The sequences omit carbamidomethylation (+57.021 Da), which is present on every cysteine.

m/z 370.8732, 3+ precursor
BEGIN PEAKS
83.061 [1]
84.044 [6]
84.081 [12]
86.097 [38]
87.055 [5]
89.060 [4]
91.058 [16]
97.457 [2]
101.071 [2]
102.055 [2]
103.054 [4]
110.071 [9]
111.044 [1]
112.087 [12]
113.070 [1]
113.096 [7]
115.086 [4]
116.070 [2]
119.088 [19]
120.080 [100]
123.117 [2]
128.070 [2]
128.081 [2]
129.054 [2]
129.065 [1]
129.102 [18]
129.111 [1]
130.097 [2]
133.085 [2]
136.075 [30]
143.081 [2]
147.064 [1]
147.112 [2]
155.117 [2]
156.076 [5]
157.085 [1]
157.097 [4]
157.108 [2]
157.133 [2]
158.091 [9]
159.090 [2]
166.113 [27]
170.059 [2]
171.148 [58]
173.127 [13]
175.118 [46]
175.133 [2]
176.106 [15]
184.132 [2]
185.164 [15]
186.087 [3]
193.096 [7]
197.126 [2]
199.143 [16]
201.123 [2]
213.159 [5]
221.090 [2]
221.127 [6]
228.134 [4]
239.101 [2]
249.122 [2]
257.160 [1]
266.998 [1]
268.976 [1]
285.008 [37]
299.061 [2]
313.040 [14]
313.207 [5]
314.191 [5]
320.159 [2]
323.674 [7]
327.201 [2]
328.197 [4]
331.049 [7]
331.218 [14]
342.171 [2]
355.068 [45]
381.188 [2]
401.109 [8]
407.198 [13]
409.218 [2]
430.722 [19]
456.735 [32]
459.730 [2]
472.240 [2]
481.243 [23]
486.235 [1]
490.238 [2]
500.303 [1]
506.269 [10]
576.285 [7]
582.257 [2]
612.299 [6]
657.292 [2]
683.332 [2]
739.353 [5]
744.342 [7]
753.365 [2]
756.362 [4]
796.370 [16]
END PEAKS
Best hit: VVVGYFDRR (99%)
Chemical formula: C51H79N15O13 | Precursor error: -0.4 ppm | Share of listed intensity explained: 49% | Bond coverage: 5 of 8 | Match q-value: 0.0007 | Observed mass: 1109.598 Da | Residues whose order the peaks leave open: G4-D7
Annotated peaks: 120.080 immonium F, 171.148 a2, 175.118 y1, 456.735 y7 2+, 136.075 immonium Y, 166.113 y2 2+, 129.102 internal VG-CO, 796.370 y6-NH3, 199.143 b2, 331.218 y2, 407.198 y6 2+, 112.087 immonium R-NH3, 506.269 y8 2+, 158.091 y1-NH3, 193.096 internal GY-CO, 576.285 y4-NH3, 313.207 y2-H2O, 314.191 y2-NH3, 739.353 y5-NH3, 157.097 internal VG, 221.090 internal GY, 320.159 internal VGY, 157.108 y1-H2O, 129.111 immonium R

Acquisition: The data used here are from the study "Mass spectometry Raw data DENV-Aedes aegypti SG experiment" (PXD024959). The study covers Aedes aegypti and Dengue virus. The digest was prepared with trypsin.